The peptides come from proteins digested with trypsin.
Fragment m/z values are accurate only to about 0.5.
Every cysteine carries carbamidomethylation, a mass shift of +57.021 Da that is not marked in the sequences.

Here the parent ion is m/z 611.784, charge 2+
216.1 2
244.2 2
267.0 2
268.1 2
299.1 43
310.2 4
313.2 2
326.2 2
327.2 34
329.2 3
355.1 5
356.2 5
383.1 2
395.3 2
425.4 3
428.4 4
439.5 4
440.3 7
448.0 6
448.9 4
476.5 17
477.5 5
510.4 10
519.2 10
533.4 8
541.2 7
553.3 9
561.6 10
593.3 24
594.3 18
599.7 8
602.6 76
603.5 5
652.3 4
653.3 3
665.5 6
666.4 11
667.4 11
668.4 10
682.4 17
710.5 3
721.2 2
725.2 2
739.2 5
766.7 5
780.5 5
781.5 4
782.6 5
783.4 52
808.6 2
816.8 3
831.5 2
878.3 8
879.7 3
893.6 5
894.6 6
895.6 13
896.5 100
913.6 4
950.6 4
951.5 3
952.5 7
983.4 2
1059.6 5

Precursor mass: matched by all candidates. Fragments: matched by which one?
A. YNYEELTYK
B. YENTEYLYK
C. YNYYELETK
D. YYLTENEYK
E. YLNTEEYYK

Select D (YYLTENEYK).

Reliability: almost certain, 99%
Assignments:
ion	m/z
a2	299.1
y2	310.2
b2	327.2
b3	440.3
b4	541.2
y4	553.3
prec-H2O++	602.6
b5-H2O	652.3
y5	682.4
y6	783.4
y7	896.5
b7	913.6
y8	1059.6